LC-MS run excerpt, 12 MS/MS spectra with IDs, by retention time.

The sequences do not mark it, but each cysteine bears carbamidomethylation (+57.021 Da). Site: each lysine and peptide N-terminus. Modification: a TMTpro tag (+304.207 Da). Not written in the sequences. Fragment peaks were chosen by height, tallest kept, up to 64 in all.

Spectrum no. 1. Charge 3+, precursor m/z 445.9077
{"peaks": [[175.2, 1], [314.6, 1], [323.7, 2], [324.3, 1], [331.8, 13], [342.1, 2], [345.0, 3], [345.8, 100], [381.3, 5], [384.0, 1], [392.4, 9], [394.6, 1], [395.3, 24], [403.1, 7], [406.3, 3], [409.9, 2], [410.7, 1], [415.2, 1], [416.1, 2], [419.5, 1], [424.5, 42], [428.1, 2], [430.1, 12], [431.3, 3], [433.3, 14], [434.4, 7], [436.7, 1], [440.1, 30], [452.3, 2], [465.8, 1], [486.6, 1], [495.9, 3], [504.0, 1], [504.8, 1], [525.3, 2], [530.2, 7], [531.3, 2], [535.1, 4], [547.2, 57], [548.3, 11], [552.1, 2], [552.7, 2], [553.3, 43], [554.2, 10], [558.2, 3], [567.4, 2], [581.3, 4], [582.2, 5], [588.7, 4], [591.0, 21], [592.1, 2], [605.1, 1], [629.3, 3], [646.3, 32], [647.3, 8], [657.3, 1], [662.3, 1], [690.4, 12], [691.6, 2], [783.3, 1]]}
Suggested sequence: TFHVNSGNR
Chance of being right: 0.99
Fragment matches: 323.7 -> y6(2+), 345.8 -> b3(2+), 392.4 -> y7(2+), 395.3 -> b4(2+), 406.3 -> b1, 433.3 -> y4, 440.1 -> prec-H2O(3+), 495.9 -> b6(2+), 525.3 -> a2, 530.2 -> y5-NH3, 531.3 -> y5-NH3 isotope, 547.2 -> y5, 548.3 -> y5 isotope, 553.3 -> b2, 554.2 -> b2 isotope, 581.3 -> b8(2+), 629.3 -> y6-NH3, 646.3 -> y6, 647.3 -> y6 isotope, 690.4 -> b3, 691.6 -> b3 isotope

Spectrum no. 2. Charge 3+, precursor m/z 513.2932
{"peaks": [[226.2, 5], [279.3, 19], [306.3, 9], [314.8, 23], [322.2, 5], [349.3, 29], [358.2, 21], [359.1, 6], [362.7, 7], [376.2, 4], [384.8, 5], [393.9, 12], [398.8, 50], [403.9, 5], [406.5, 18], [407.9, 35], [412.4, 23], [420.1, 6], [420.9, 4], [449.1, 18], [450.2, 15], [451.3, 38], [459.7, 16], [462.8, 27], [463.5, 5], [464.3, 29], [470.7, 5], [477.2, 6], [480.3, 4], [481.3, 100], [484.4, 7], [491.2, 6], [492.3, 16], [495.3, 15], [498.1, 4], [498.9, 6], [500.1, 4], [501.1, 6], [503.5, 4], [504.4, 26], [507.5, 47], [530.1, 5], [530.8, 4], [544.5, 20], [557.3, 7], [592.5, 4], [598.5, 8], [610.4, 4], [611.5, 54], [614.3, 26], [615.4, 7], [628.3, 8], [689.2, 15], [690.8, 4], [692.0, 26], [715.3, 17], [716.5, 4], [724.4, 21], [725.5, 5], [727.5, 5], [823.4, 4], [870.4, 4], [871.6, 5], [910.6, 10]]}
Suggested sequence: DHASVICK
Chance of being right: 0.99
Fragment matches: 279.3 -> b2(2+), 306.3 -> y2(2+), 314.8 -> b3(2+), 349.3 -> b4-H2O(2+), 358.2 -> b4(2+), 398.8 -> b5-H2O(2+), 407.9 -> b5(2+), 412.4 -> y4(2+), 420.1 -> b1, 451.3 -> y1, 464.3 -> b6(2+), 507.5 -> prec-H2O(3+), 544.5 -> b7(2+), 557.3 -> b2, 610.4 -> b3-H2O, 611.5 -> y2, 628.3 -> b3, 715.3 -> b4, 716.5 -> b4 isotope, 724.4 -> y3, 725.5 -> y3 isotope, 823.4 -> y4, 910.6 -> y5

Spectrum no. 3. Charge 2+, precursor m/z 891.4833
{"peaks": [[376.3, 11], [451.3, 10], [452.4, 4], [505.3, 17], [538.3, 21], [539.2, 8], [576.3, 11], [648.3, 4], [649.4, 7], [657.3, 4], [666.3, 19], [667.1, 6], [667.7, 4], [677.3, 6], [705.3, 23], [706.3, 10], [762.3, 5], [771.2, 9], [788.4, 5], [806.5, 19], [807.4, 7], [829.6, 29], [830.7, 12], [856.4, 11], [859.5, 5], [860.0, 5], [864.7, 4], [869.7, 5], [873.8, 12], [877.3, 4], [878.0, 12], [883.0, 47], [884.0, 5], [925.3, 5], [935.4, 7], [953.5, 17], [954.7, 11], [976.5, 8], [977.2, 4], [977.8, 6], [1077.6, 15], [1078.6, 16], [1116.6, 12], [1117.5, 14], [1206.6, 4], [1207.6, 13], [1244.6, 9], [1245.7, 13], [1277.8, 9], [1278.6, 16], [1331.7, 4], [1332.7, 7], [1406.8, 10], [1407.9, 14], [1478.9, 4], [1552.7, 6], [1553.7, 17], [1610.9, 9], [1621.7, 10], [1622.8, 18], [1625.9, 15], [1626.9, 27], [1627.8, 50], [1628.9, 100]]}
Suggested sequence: AEAETFYQSK
Chance of being right: 0.99
Fragment matches: 376.3 -> b1, 451.3 -> y1, 452.4 -> y1 isotope, 505.3 -> b2, 538.3 -> y2, 539.2 -> y2 isotope, 576.3 -> b3, 648.3 -> y3-H2O, 649.4 -> y3-NH3, 666.3 -> y3, 667.1 -> y3 isotope, 677.3 -> a4, 705.3 -> b4, 706.3 -> b4 isotope, 788.4 -> b5-H2O, 806.5 -> b5, 807.4 -> b5 isotope, 829.6 -> y4, 830.7 -> y4 isotope, 935.4 -> b6-H2O, 953.5 -> b6, 954.7 -> b6 isotope, 976.5 -> y5, 1077.6 -> y6, 1116.6 -> b7, 1206.6 -> y7, 1244.6 -> b8, 1277.8 -> y8, 1331.7 -> b9, 1406.8 -> y9

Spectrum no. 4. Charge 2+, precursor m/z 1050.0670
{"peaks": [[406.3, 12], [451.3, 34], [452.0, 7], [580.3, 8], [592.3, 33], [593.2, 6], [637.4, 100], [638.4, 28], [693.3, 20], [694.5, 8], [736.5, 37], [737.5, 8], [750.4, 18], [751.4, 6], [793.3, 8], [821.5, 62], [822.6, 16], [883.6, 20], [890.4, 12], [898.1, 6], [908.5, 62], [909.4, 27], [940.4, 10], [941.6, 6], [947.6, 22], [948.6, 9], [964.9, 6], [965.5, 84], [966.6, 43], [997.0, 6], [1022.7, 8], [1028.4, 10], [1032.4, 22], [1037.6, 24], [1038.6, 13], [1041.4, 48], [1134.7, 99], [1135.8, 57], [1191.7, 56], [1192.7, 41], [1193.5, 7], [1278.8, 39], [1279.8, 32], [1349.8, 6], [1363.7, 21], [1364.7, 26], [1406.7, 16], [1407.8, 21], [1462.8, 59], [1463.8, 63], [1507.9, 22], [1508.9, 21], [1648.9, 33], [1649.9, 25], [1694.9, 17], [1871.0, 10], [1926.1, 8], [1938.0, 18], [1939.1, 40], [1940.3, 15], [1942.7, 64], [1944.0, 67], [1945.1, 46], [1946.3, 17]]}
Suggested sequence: TGETGASGPPGFVGEK
Chance of being right: 0.99
Fragment matches: 406.3 -> b1, 451.3 -> y1, 580.3 -> y2, 592.3 -> b3, 593.2 -> b3 isotope, 637.4 -> y3, 638.4 -> y3 isotope, 693.3 -> b4, 694.5 -> b4 isotope, 736.5 -> y4, 737.5 -> y4 isotope, 750.4 -> b5, 751.4 -> b5 isotope, 821.5 -> b6, 822.6 -> b6 isotope, 883.6 -> y5, 890.4 -> b7-H2O, 908.5 -> b7, 909.4 -> b7 isotope, 940.4 -> y6, 941.6 -> y6 isotope, 947.6 -> b8-H2O, 948.6 -> b8-H2O isotope, 965.5 -> b8, 966.6 -> b8 isotope, 1037.6 -> y7, 1038.6 -> y7 isotope, 1041.4 -> prec-H2O(2+), 1134.7 -> y8, 1135.8 -> y8 isotope, 1191.7 -> y9, 1192.7 -> y9 isotope, 1278.8 -> y10, 1279.8 -> y10 isotope, 1349.8 -> y11, 1363.7 -> b12, 1406.7 -> y12, 1462.8 -> b13, 1463.8 -> b13 isotope, 1507.9 -> y13, 1508.9 -> y13 isotope, 1648.9 -> b15, 1649.9 -> b15 isotope

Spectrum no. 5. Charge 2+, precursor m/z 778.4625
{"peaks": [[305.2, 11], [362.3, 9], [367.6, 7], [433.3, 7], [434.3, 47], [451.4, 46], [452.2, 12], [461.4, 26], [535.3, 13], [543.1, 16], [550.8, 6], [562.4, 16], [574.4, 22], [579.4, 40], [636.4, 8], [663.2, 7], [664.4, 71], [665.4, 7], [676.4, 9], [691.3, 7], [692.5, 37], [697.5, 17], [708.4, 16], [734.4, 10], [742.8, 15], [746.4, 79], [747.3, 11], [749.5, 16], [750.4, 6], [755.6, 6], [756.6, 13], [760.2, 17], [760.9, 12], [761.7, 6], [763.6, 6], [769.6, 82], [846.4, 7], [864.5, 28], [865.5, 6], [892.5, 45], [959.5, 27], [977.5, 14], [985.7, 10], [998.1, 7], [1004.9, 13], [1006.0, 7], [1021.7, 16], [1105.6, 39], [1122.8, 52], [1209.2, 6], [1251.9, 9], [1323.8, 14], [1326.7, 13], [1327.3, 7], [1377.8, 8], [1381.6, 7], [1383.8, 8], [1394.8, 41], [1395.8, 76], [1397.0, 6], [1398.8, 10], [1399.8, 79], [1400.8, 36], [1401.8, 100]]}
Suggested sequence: ETELSLQK
Chance of being right: 0.98
Fragment matches: 433.3 -> y1-H2O, 434.3 -> b1, 451.4 -> y1, 452.2 -> y1 isotope, 535.3 -> b2, 579.4 -> y2, 636.4 -> a3, 664.4 -> b3, 665.4 -> b3 isotope, 692.5 -> y3, 749.5 -> a4, 769.6 -> prec-H2O(2+), 846.4 -> b5-H2O, 864.5 -> b5, 865.5 -> b5 isotope, 892.5 -> y5, 959.5 -> b6-H2O, 977.5 -> b6, 1021.7 -> y6, 1105.6 -> b7, 1122.8 -> y7

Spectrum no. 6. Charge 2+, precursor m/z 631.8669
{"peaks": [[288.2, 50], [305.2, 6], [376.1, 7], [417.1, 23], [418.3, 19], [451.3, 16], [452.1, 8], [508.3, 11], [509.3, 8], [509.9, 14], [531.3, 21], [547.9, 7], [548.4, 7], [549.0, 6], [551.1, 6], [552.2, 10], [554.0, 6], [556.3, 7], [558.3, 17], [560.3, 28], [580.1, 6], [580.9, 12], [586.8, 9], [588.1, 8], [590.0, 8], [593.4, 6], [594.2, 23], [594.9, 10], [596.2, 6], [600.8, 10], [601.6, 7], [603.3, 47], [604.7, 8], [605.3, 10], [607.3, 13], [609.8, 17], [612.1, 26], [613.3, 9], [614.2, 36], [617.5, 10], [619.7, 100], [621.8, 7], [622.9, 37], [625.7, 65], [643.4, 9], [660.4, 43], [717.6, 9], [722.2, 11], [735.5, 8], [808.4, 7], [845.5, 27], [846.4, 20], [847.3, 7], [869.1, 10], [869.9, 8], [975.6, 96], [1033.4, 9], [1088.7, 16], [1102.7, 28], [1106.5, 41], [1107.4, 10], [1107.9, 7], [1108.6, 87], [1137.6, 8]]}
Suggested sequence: LLEGEEIR
Chance of being right: 0.99
Fragment matches: 288.2 -> y2, 417.1 -> y3, 418.3 -> b1, 531.3 -> b2, 603.3 -> y5, 622.9 -> prec-H2O(2+), 660.4 -> b3, 845.5 -> y7, 975.6 -> b6, 1088.7 -> b7

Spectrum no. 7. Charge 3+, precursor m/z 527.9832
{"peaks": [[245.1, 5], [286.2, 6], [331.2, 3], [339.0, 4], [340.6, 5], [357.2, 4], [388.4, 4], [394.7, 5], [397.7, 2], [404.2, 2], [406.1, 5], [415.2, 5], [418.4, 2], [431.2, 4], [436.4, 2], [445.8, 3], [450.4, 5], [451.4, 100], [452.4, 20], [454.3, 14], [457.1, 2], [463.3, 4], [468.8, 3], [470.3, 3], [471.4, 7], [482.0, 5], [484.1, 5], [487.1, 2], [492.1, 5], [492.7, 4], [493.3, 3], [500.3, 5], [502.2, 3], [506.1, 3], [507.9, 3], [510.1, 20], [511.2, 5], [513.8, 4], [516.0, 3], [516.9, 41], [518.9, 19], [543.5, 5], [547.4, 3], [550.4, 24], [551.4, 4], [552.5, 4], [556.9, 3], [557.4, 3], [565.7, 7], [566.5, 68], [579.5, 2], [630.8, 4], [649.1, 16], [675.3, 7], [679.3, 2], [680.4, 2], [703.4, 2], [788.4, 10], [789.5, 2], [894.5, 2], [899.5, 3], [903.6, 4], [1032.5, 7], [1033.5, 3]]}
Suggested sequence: IEQLDEVK
Chance of being right: 0.99
Fragment matches: 397.7 -> y4(2+), 418.4 -> b1, 451.4 -> y1, 454.3 -> y5(2+), 516.9 -> b6(2+), 547.4 -> b2, 550.4 -> y2, 551.4 -> y2 isotope, 566.5 -> b7(2+), 675.3 -> b3, 679.3 -> y3, 788.4 -> b4, 789.5 -> b4 isotope, 903.6 -> b5, 1032.5 -> b6, 1033.5 -> b6 isotope

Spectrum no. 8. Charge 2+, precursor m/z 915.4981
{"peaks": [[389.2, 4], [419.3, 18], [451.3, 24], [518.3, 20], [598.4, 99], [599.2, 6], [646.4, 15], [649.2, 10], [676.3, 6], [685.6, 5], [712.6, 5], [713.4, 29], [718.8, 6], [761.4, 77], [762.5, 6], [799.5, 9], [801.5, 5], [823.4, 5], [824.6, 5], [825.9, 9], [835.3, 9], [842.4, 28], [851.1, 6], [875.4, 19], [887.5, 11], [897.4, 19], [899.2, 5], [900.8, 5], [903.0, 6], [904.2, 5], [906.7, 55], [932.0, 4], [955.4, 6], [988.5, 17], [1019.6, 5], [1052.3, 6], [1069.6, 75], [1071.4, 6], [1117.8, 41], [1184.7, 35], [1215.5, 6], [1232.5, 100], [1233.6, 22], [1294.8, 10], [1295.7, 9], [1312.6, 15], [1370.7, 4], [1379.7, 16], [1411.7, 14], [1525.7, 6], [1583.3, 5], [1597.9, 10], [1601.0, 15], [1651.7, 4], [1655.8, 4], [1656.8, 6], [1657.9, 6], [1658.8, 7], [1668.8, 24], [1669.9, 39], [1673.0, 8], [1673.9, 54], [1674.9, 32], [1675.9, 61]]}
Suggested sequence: NVQDNLEDFK
Chance of being right: 0.99
Fragment matches: 419.3 -> b1, 451.3 -> y1, 518.3 -> b2, 598.4 -> y2, 646.4 -> b3, 713.4 -> y3, 761.4 -> b4, 762.5 -> b4 isotope, 842.4 -> y4, 875.4 -> b5, 906.7 -> prec-H2O(2+), 955.4 -> y5, 988.5 -> b6, 1069.6 -> y6, 1184.7 -> y7, 1215.5 -> b8-NH3, 1232.5 -> b8, 1233.6 -> b8 isotope, 1312.6 -> y8, 1379.7 -> b9, 1411.7 -> y9

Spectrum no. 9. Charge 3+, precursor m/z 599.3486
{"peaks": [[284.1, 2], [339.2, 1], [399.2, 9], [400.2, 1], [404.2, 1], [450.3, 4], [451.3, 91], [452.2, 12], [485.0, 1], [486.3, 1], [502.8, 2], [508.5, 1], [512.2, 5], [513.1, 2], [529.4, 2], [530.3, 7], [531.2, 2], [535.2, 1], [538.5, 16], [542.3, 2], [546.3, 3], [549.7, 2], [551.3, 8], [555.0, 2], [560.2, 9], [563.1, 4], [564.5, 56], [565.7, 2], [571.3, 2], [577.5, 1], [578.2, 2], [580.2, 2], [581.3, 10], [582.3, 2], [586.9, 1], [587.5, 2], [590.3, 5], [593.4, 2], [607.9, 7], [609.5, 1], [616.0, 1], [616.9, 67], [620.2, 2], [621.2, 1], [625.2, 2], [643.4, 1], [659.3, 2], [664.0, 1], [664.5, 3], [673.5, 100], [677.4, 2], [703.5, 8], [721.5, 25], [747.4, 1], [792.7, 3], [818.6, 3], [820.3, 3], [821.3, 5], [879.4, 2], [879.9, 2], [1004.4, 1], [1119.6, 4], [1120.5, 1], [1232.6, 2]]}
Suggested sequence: VDTTPGEDLIK
Chance of being right: 0.99
Fragment matches: 451.3 -> y1, 452.2 -> y1 isotope, 529.4 -> y7-H2O(2+), 538.5 -> y7(2+), 551.3 -> b8-H2O(2+), 560.2 -> b8(2+), 564.5 -> y2, 607.9 -> b9-H2O(2+), 616.9 -> b9(2+), 664.5 -> b10-H2O(2+), 673.5 -> b10(2+), 703.5 -> b4-H2O, 721.5 -> b4, 792.7 -> y4, 818.6 -> b5, 1119.6 -> b8, 1120.5 -> b8 isotope

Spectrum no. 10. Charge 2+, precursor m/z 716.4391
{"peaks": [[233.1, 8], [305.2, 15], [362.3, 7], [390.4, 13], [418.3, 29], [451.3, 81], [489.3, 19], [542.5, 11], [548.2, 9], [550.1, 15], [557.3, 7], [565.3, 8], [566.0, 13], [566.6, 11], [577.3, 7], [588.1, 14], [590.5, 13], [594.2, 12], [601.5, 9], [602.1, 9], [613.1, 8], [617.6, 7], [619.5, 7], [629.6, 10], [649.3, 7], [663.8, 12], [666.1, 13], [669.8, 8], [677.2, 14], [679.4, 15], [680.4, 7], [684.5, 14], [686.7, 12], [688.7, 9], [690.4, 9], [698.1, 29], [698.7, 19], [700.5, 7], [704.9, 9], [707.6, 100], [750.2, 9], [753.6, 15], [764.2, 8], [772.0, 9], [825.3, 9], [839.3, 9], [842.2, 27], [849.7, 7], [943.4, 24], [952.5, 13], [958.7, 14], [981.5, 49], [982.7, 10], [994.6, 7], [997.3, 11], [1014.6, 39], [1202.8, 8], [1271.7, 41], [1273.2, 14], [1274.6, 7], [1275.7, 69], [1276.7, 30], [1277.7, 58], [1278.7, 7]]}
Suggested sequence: LATYLDK
Chance of being right: 0.99
Fragment matches: 390.4 -> a1, 418.3 -> b1, 451.3 -> y1, 489.3 -> b2, 679.4 -> y3, 680.4 -> y3 isotope, 707.6 -> prec-H2O(2+), 753.6 -> b4, 943.4 -> y5, 981.5 -> b6, 1014.6 -> y6

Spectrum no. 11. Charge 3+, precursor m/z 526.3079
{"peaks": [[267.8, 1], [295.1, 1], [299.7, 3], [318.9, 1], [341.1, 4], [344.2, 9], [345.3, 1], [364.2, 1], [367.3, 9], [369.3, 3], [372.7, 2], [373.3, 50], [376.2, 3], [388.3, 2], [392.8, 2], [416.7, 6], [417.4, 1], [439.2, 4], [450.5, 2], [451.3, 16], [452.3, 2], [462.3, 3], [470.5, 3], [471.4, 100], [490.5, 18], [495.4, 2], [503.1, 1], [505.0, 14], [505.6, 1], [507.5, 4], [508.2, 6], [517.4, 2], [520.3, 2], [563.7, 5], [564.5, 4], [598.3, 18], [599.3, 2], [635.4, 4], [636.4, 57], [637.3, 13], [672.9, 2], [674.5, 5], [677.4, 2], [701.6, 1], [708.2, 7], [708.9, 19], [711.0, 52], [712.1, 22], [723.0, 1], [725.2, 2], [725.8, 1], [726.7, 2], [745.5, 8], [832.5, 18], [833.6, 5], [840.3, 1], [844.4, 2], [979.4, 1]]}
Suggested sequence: AFLPVM[Oxidation]M[Oxidation]K
Chance of being right: 0.99
Fragment matches: 299.7 -> y2(2+), 367.3 -> b4(2+), 373.3 -> y3(2+), 376.2 -> b1, 416.7 -> b5(2+), 451.3 -> y1, 452.3 -> y1 isotope, 471.4 -> y5(2+), 490.5 -> b6(2+), 598.3 -> y2, 599.3 -> y2 isotope, 636.4 -> b3, 637.3 -> b3 isotope, 745.5 -> y3, 832.5 -> b5, 833.6 -> b5 isotope

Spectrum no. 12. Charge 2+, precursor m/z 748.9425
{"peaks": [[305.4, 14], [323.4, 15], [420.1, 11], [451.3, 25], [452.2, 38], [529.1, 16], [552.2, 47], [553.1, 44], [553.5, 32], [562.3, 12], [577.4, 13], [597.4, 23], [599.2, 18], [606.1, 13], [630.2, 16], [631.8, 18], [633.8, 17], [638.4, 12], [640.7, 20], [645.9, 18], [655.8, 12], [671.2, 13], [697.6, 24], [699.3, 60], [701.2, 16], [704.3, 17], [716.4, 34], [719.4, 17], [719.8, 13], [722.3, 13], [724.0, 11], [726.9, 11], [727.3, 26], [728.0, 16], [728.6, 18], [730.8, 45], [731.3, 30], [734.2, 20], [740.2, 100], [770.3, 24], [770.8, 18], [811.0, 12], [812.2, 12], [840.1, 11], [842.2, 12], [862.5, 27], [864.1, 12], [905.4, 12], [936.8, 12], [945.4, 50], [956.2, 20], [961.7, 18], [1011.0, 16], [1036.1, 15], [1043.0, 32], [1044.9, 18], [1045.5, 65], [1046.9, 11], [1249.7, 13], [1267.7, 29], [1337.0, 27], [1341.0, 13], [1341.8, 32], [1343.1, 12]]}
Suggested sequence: FFQAFTK
Chance of being right: 0.98
Fragment matches: 451.3 -> y1, 452.2 -> b1, 552.2 -> y2, 599.2 -> b2, 699.3 -> y3 or a3, 727.3 -> b3, 740.2 -> prec-H2O(2+), 770.3 -> y4, 945.4 -> b5, 1045.5 -> y6

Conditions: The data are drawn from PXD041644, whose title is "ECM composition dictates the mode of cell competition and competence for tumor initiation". The analysed material came from Mus musculus. Conditions of this sample: material: dermis. Cleavage enzyme: trypsin. The instrument in this experiment was Orbitrap Fusion Lumos; ions were fragmented by CID. Expect fragment mass errors of up to 0.5 m/z.